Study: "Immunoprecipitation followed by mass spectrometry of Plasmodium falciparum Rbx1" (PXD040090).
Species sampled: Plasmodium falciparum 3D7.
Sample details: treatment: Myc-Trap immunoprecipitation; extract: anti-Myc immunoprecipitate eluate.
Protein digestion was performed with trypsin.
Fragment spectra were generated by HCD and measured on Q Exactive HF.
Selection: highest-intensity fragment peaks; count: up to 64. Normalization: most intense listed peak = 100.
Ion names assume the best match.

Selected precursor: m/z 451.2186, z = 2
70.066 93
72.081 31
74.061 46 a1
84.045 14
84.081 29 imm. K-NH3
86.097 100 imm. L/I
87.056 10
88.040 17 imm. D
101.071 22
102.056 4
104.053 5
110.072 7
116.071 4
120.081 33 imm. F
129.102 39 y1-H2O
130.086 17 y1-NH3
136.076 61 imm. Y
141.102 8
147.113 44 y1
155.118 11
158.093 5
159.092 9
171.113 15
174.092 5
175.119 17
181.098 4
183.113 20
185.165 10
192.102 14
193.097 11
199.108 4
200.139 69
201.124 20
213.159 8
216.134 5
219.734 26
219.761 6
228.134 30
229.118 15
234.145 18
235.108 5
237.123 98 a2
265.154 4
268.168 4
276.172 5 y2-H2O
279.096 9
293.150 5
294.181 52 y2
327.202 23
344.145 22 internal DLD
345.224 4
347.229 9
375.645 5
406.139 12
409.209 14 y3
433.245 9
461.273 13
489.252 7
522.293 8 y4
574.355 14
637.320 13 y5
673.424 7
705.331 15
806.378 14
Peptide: TYDLDFK (99%)
Modified residues: none
Molecular formula: C42H60N8O14
Precursor error: -0.3 ppm
Share of listed intensity explained: 47%
Bond coverage: 5 of 6
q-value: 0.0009
Measured neutral mass: 900.423 Da